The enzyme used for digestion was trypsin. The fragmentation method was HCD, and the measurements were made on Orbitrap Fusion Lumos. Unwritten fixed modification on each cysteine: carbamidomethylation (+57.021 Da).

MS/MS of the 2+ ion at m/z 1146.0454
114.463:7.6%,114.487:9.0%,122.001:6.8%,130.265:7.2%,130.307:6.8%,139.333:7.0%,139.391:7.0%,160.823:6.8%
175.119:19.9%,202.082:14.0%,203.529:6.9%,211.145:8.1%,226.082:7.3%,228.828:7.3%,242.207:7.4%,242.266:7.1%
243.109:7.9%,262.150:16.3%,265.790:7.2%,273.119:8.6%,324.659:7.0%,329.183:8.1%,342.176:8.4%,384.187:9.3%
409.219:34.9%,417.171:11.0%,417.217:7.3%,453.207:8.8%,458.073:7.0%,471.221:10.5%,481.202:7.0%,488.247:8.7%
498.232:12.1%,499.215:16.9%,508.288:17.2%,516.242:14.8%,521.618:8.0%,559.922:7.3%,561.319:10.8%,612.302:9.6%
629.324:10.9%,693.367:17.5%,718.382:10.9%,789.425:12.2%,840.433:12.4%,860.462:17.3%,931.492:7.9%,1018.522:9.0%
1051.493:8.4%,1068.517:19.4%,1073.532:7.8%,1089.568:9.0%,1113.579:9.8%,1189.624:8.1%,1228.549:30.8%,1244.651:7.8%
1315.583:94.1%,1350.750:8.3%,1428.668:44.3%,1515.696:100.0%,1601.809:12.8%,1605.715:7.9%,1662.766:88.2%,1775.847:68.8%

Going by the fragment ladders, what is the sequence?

A neutral mass of 2290.076 Da follows from the precursor at m/z 1146.0454 with charge 2+.

y series, read from the C-terminus, starting from water plus a proton (19.018):
y1 175.119: +156.101 = R
y2 262.150: +87.031 = S
y3 409.219: +147.069 = F
y4 508.288: +99.069 = V
y6 693.367: +185.079 = possibly A + N, or G + Q (order not shown)
y7 840.433: +147.066 = F
y9 1068.517: +228.084 = possibly M + P, or N + N (order not shown)
y10 1228.549: +160.032 = C(+57.02)
y11 1315.583: +87.034 = S
y12 1428.668: +113.085 = L/I
y13 1515.696: +87.028 = S
y14 1662.766: +147.070 = F
y15 1775.847: +113.081 = L/I
MH+ exceeds the last y ion by 515.24, corresponding to a gap of unknown composition

From a start of one proton (1.007), the b ions read from the N-terminal end:
b2 202.082: +201.075 = possibly N + S (order not shown)
b3 273.119: +71.037 = A
b5 417.171: +144.052 = possibly G + S (order not shown)
b6 516.242: +99.071 = V
b7 629.324: +113.082 = L/I

Reading, N- to C-terminus: <201.075>A<144.052>VLFSLSC<228.084>F<185.079>VFSR (unresolved stretches are given as masses). I and L are not distinguished.

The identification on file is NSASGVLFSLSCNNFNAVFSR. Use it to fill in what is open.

201.075: NS, 201.075 by calculation
144.052: SG, 144.053 by calculation
228.084: NN, 228.086 by calculation
185.079: NA, 185.080 by calculation
Peptide mass: 2290.080 Da (calculated).

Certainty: 99%
Annotated peaks: 175.12 is y1, 202.08 is b2, 262.15 is y2, 273.12 is b3, 409.22 is y3, 417.17 is b5, 488.25 is a6, 498.23 is b6-H2O, 499.22 is b6-NH3, 508.29 is y4, 516.24 is b6, 612.30 is b7-NH3, 629.32 is b7, 693.37 is y6, 840.43 is y7, 1051.49 is y9-NH3, 1068.52 is y9, 1228.55 is y10, 1315.58 is y11, 1428.67 is y12, 1515.70 is y13, 1662.77 is y14, 1775.85 is y15